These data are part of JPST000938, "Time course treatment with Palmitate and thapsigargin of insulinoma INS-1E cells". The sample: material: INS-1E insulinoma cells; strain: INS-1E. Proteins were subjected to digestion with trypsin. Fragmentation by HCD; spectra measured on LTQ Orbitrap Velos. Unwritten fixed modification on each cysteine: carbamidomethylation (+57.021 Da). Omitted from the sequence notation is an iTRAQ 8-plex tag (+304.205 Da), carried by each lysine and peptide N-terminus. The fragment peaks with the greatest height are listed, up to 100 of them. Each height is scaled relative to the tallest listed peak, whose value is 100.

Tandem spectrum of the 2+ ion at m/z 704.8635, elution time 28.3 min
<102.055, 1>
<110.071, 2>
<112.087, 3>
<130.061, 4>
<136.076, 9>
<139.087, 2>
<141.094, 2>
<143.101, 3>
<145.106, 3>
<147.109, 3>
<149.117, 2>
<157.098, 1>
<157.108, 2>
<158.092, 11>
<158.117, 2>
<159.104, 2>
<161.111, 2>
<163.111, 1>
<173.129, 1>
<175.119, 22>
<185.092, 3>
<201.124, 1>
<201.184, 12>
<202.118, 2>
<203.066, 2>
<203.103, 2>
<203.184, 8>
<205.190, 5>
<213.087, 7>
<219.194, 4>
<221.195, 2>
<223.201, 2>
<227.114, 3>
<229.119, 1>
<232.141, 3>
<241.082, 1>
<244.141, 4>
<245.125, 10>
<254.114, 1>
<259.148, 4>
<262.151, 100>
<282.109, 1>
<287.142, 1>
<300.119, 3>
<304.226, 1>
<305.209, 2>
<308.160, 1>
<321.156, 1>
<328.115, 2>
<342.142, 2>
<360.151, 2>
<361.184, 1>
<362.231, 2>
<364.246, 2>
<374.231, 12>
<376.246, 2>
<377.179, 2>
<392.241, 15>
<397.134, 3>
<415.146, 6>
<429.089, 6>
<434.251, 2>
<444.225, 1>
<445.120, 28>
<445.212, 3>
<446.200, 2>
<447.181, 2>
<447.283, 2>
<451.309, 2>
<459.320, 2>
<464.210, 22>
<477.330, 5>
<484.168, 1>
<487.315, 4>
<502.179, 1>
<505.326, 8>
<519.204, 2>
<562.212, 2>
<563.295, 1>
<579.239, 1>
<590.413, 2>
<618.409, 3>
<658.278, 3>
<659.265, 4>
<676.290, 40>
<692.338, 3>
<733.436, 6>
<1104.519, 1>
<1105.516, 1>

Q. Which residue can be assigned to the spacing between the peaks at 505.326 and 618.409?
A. Delta = 113.083; match: leucine or isoleucine (L/I) (residue mass 113.084).

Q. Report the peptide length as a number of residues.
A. Length: 10 residues.

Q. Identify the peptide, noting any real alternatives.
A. SLIDPDSDSR [0.99]

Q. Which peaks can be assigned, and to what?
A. 262.151 [y2]; 676.290 [y6]; 464.210 [y4]; 175.119 [y1]; 392.241 [b1]; 158.092 [y1-NH3]; 245.125 [y2-NH3]; 505.326 [b2]; 213.087 [internal-DP]; 415.146 [internal-DPDS]; 733.436 [b4]; 477.330 [a2]; 487.315 [b2-H2O]; 244.141 [y2-H2O]; 659.265 [y6-NH3]; 185.092 [internal-DP-CO]; 658.278 [y6-H2O]; 112.087 [imm R-NH3]; 300.119 [internal-PDS]; 618.409 [b3]; 203.066 [internal-DS]; 446.200 [y4-H2O]; 360.151 [y3-NH3]; 377.179 [y3]; 305.209 [tag ion]; 590.413 [a3]; 328.115 [internal-DPD]; 562.212 [y5-NH3]; 157.108 [y1-H2O]; 447.181 [y4-NH3]; 364.246 [a1]; 502.179 [internal-PDSDS]; 201.124 [internal-ID-CO]; 579.239 [y5]; 282.109 [internal-PDS-H2O]; 229.119 [internal-ID]

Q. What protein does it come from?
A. NEDD4-like E3 ubiquitin-protein ligase WWP1 (Wwp1, F7FIK1, Rattus norvegicus), residues 358 to 367; the same sequence is also encoded elsewhere (other genes: 1).

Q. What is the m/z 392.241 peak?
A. Peak at m/z 392.241, assigned b1: the first residue (S), charge 1+.

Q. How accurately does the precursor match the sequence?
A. Compared with the calculated m/z (704.8647), the error amounts to -1.7 ppm.